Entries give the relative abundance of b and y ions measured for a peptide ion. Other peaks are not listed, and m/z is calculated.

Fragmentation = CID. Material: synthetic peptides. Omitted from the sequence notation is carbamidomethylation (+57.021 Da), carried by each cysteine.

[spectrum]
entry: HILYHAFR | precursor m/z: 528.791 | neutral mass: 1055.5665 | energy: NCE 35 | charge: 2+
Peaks
175.119 | 58 <y1+>
251.150 | 249 <b2+>
265.645 | 3 <y4++>
322.187 | 19 <y2+>
332.682 | 28 <b5++>
347.177 | 42 <y5++>
364.234 | 54 <b3+>
368.200 | 13 <b6++>
393.224 | 49 <y3+>
403.719 | 11 <y6++>
460.261 | 138 <y7++>
527.298 | 4 <b4+>
530.283 | 1 <y4+>
664.357 | 35 <b5+>
693.347 | 275 <y5+>
735.394 | 29 <b6+>
806.431 | 999 <y6+>
882.462 | 78 <b7+>
919.515 | 127 <y7+>

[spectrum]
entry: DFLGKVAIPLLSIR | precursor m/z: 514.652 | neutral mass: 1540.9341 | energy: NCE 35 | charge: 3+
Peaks
175.119 | 140 <y1+>
188.121 | 1 <y3++>
263.103 | 45 <b2+>
281.155 | 6 <b5++>
288.203 | 95 <y2+>
301.205 | 7 <y5++>
349.732 | 999 <y6++>
366.208 | 27 <b7++>
375.235 | 118 <y3+>
376.187 | 46 <b3+>
406.274 | 36 <y7++>
422.750 | 210 <b8++>
433.208 | 14 <b4+>
471.276 | 108 <b9++>
488.319 | 201 <y4+>
491.326 | 15 <y9++>
527.818 | 60 <b10++>
555.374 | 10 <y10++>
561.303 | 17 <b5+>
583.885 | 184 <y11++>
584.360 | 184 <b11++>
601.403 | 93 <y5+>
627.876 | 30 <b12++>
640.427 | 205 <y12++>
660.372 | 22 <b6+>
684.419 | 9 <b13++>
698.456 | 366 <y6+>
731.409 | 119 <b7+>
811.540 | 4 <y7+>
844.493 | 479 <b8+>
882.577 | 3 <y8+>
941.545 | 4 <b9+>
981.646 | 1 <y9+>
1054.630 | 14 <b10+>
1109.740 | 1 <y10+>
1254.746 | 1 <b12+>

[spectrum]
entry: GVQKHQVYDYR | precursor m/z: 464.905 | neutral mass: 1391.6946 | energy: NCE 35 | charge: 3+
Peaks
157.097 | 137 <b2+>
175.119 | 28 <y1+>
207.129 | 2 <b4++>
227.108 | 7 <y3++>
275.658 | 36 <b5++>
285.156 | 60 <b3+>
308.640 | 86 <y4++>
338.182 | 761 <y2+>
339.688 | 393 <b6++>
358.174 | 42 <y5++>
389.222 | 316 <b7++>
413.251 | 419 <b4+>
422.203 | 67 <y6++>
453.209 | 366 <y3+>
470.754 | 9 <b8++>
490.733 | 211 <y7++>
528.267 | 537 <b9++>
550.310 | 58 <b5+>
554.780 | 235 <y8++>
616.273 | 862 <y4+>
618.810 | 999 <y9++>
668.344 | 6 <y10++>
678.368 | 42 <b6+>
715.341 | 291 <y5+>
777.437 | 22 <b7+>
843.400 | 56 <y6+>
940.500 | 1 <b8+>
980.458 | 88 <y7+>

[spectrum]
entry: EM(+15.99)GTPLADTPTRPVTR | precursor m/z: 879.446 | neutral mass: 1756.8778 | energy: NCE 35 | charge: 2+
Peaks
276.167 | 14 <y2+>
277.085 | 21 <b2+>
334.107 | 5 <b3+>
375.235 | 12 <y3+>
435.154 | 29 <b4+>
464.272 | 457 <y8++>
472.288 | 149 <y4+>
521.786 | 9 <y9++>
532.207 | 4 <b5+>
557.304 | 20 <y10++>
628.389 | 48 <y5+>
645.291 | 22 <b6+>
662.373 | 212 <y12++>
692.332 | 25 <b13++>
712.896 | 55 <y13++>
716.328 | 25 <b7+>
729.437 | 115 <y6+>
741.407 | 142 <y14++>
741.867 | 142 <b14++>
792.390 | 41 <b15++>
826.489 | 191 <y7+>
831.355 | 338 <b8+>
927.537 | 999 <y8+>
932.403 | 3 <b9+>
1029.456 | 5 <b10+>
1042.564 | 22 <y9+>
1113.601 | 17 <y10+>
1130.503 | 3 <b11+>
1226.685 | 3 <y11+>
1286.604 | 47 <b12+>
1323.738 | 12 <y12+>
1482.726 | 6 <b14+>
1583.773 | 32 <b15+>

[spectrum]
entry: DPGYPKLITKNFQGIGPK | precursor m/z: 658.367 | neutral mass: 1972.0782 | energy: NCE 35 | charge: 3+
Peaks
213.087 | 21 <b2+>
236.150 | 1 <y5++>
244.166 | 12 <y2+>
270.108 | 60 <b3+>
300.179 | 5 <y6++>
301.187 | 33 <y3+>
373.713 | 17 <y7++>
386.205 | 4 <b7++>
414.271 | 13 <y4+>
430.735 | 29 <y8++>
433.172 | 75 <b4+>
471.293 | 54 <y5+>
493.271 | 8 <b9++>
494.782 | 52 <y9++>
530.225 | 17 <b5+>
545.306 | 59 <y10++>
557.319 | 111 <b10++>
599.351 | 76 <y6+>
601.848 | 51 <y11++>
614.340 | 314 <b11++>
687.874 | 12 <b12++>
722.438 | 28 <y13++>
746.420 | 117 <y7+>
751.904 | 22 <b13++>
770.964 | 999 <y14++>
771.404 | 999 <b7+>
780.414 | 34 <b14++>
836.956 | 153 <b15++>
852.496 | 181 <y15++>
860.462 | 230 <y8+>
865.467 | 28 <b16++>
881.007 | 168 <y16++>
884.488 | 38 <b8+>
913.994 | 33 <b17++>
929.533 | 17 <y17++>
985.535 | 30 <b9+>
988.557 | 23 <y9+>
1089.605 | 27 <y10+>
1113.630 | 26 <b10+>
1202.689 | 7 <y11+>
1227.673 | 1 <b11+>
1315.773 | 3 <y12+>

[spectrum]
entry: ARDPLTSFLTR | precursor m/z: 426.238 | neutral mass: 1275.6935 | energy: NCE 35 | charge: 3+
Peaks
172.090 | 3 <b3++>
175.119 | 54 <y1+>
195.129 | 16 <y3++>
220.616 | 7 <b4++>
228.146 | 13 <b2+>
268.663 | 171 <y4++>
276.167 | 319 <y2+>
277.158 | 161 <b5++>
312.179 | 473 <y5++>
327.682 | 598 <b6++>
343.172 | 361 <b3+>
362.703 | 956 <y6++>
371.198 | 334 <b7++>
389.251 | 999 <y3+>
419.245 | 8 <y7++>
440.225 | 61 <b4+>
444.732 | 656 <b8++>
467.771 | 16 <y8++>
501.274 | 224 <b9++>
536.319 | 430 <y4+>
551.798 | 116 <b10++>
553.309 | 407 <b5+>
603.336 | 10 <y10++>
623.351 | 385 <y5+>
654.357 | 250 <b6+>
724.399 | 185 <y6+>
741.389 | 85 <b7+>
888.457 | 18 <b8+>
1001.541 | 1 <b9+>

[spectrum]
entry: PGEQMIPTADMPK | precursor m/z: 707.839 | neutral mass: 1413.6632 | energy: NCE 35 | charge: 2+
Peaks
244.166 | 43 <y2+>
284.124 | 110 <b3+>
375.206 | 109 <y3+>
380.189 | 3 <y7++>
412.183 | 80 <b4+>
490.233 | 34 <y4+>
502.251 | 13 <y9++>
543.223 | 136 <b5+>
561.270 | 41 <y5+>
566.280 | 10 <y10++>
630.802 | 11 <y11++>
656.307 | 409 <b6+>
659.312 | 10 <y12++>
662.318 | 46 <y6+>
753.360 | 13 <b7+>
759.371 | 999 <y7+>
854.408 | 24 <b8+>
872.455 | 223 <y8+>
925.445 | 17 <b9+>
1003.495 | 145 <y9+>
1040.472 | 161 <b10+>
1131.554 | 68 <y10+>
1171.512 | 87 <b11+>
1260.596 | 13 <y11+>
1268.565 | 31 <b12+>
1317.618 | 23 <y12+>

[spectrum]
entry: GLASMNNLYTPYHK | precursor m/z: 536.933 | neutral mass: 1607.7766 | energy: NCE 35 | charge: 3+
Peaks
171.113 | 44 <b2+>
224.121 | 1 <y3++>
242.150 | 31 <b3+>
272.648 | 3 <y4++>
284.172 | 2 <y2+>
323.171 | 4 <y5++>
329.182 | 10 <b4+>
404.703 | 3 <y6++>
447.235 | 1 <y3+>
460.222 | 12 <b5+>
518.267 | 29 <y8++>
544.288 | 10 <y4+>
574.265 | 1 <b6+>
575.288 | 40 <y9++>
640.808 | 90 <y10++>
645.336 | 15 <y5+>
684.324 | 318 <y11++>
688.308 | 3 <b7+>
719.843 | 999 <y12++>
731.843 | 4 <b13++>
776.385 | 3 <y13++>
801.392 | 5 <b8+>
808.399 | 14 <y6+>
921.483 | 1 <y7+>
964.456 | 1 <b9+>
1065.503 | 1 <b10+>
1280.609 | 1 <y10+>

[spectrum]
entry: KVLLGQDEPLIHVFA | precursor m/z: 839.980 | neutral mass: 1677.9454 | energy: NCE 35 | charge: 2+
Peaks
336.192 | 26 <y3+>
341.255 | 69 <b3+>
442.248 | 19 <b8++>
454.339 | 60 <b4+>
463.261 | 17 <y8++>
473.251 | 51 <y4+>
511.360 | 35 <b5+>
547.316 | 34 <b10++>
586.335 | 56 <y5+>
613.314 | 109 <y11++>
639.419 | 95 <b6+>
672.388 | 498 <b12++>
699.419 | 84 <y6+>
721.922 | 496 <b13++>
726.398 | 364 <y13++>
754.446 | 160 <b7+>
795.456 | 999 <b14++>
796.472 | 283 <y7+>
883.488 | 100 <b8+>
925.514 | 60 <y8+>
980.541 | 33 <b9+>
1093.625 | 60 <b10+>
1168.600 | 20 <y10+>
1206.709 | 183 <b11+>
1225.621 | 80 <y11+>
1338.705 | 28 <y12+>
1343.768 | 20 <b12+>
1442.837 | 19 <b13+>
1451.789 | 17 <y13+>
1550.858 | 4 <y14+>

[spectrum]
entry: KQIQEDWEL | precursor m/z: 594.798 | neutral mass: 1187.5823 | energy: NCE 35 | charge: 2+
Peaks
257.161 | 10 <b2+>
261.145 | 59 <y2+>
314.177 | 2 <b5++>
370.245 | 120 <b3+>
447.224 | 54 <y3+>
464.730 | 128 <b7++>
498.303 | 123 <b4+>
529.251 | 999 <b8++>
562.251 | 58 <y4+>
627.346 | 132 <b5+>
691.293 | 78 <y5+>
742.373 | 120 <b6+>
819.352 | 82 <y6+>
928.452 | 339 <b7+>
932.436 | 28 <y7+>
1057.495 | 270 <b8+>
1060.495 | 2 <y8+>